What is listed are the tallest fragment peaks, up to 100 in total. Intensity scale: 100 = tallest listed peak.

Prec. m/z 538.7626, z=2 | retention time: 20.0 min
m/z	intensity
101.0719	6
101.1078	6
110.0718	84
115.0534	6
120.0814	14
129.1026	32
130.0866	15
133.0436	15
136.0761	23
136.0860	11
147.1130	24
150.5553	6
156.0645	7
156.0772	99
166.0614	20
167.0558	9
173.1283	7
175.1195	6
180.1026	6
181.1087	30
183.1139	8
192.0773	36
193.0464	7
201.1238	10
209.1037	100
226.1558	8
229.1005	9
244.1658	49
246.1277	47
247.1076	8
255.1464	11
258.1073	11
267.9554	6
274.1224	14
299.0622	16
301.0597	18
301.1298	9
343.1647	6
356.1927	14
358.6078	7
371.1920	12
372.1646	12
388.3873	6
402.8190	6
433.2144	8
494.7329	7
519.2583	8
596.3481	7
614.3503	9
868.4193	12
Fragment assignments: immonium H = 110.0718 | immonium Y = 136.0761 | y1 = 156.0772 | int. TV-CO = 173.1283 | a2 = 181.1087 | int. TV-H2O = 183.1139 | int. TV = 201.1238 | b2 = 209.1037 | y2 = 255.1464 | int. HY = 301.1298 | y3 = 356.1927 | b3 = 372.1646 | y4 = 519.2583 | y7 = 868.4193
Sequence: AHYSVYTVH (confidence 99%)
PTMs: none | Theoretical neutral mass: 1075.5087 Da | Share of listed intensity explained: 47% | Backbone bonds with an ion: 6 of 8 | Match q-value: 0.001 | Protein match: Proteoglycan 4 isoform X1 (LOC106584136, A0A1S3PA95) | Protein positions: 653-661 | Taxon: Salmo salar | Observed mass: 1075.511 Da | Residues whose order the peaks leave open: A1-H2, S4-V5

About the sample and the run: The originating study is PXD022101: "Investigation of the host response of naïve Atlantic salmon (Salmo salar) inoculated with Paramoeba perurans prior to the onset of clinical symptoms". Species sampled: Salmo salar. Enzyme: trypsin. Which instrument and fragmentation? Q Exactive and HCD.